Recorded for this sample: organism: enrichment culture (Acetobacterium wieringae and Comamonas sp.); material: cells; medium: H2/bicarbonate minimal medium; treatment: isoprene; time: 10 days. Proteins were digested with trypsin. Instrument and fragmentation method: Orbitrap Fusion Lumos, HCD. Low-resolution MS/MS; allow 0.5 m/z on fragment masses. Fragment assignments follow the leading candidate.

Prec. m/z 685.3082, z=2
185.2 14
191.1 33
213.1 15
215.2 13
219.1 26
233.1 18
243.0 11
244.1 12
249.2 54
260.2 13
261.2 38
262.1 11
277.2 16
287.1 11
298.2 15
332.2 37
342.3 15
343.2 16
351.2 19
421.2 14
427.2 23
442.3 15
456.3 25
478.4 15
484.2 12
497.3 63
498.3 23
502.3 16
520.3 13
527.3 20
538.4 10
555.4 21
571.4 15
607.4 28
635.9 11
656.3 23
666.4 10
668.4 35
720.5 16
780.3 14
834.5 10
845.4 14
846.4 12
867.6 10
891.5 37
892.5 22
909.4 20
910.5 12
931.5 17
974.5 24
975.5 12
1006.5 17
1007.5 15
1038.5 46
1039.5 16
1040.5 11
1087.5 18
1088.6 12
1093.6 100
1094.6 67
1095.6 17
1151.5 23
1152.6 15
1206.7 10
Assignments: y3 +GM(ox)K (351.2), y5 +WE (666.4), y6 +N (780.3), y7 +E (909.4), y8 +E (1038.5), y9 +L (1151.5), b2 +FA (219.1), b3 +L (332.2), a2 (191.1), y7+i (910.5), y8+i (1039.5), y9+i (1152.6)
Candidates, best first:
* FALEENWEGM(ox)K 0.98
Modifications: oxidation on M10 | Formula: C61H88N14O20S | Theoretical neutral mass: 1368.6020 Da | Precursor mass error: -0.1 ppm | Explained intensity: 20% | Precursor neutral mass: 1368.602 Da